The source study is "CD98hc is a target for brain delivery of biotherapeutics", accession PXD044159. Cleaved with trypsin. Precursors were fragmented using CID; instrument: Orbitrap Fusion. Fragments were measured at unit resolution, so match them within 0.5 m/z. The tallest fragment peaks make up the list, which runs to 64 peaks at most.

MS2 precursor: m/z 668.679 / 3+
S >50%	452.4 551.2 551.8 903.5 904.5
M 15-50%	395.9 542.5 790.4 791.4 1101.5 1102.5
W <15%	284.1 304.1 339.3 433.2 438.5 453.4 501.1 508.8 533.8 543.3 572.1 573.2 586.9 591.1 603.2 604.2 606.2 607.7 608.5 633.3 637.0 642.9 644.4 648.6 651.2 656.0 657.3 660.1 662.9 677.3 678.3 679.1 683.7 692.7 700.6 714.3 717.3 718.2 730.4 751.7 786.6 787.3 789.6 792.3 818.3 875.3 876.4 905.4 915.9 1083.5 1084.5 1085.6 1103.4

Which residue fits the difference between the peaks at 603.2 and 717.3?
The gap comes to 114.1. The residue that fits is asparagine (N), residue mass 114.0.

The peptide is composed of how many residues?
16 amino acid residues.

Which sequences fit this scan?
{"(+229.16)-DNFALIPEGTNGIEER": 0.99}

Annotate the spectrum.
551.2 is y(10)++ | 903.5 is b(6)+ | 452.4 is b(6)++ | 790.4 is b(5)+ | 1101.5 is y(10)+ | 791.4 is b(5)+ 13C | 395.9 is b(5)++ | 717.3 is y(6)+ | 786.6 is b(13)++ | 1084.5 is y(10)-NH3+ | 1083.5 is y(10)-H2O+ | 677.3 is b(4)+ | 433.2 is y(3)+ | 607.7 is y(11)++ | 1085.6 is y(10)-NH3+ 13C | 603.2 is y(5)+ | 644.4 is b(10)++ | 875.3 is y(8)+ | 818.3 is y(7)+ | 606.2 is b(3)+ | 304.1 is y(2)+ | 718.2 is y(6)+ 13C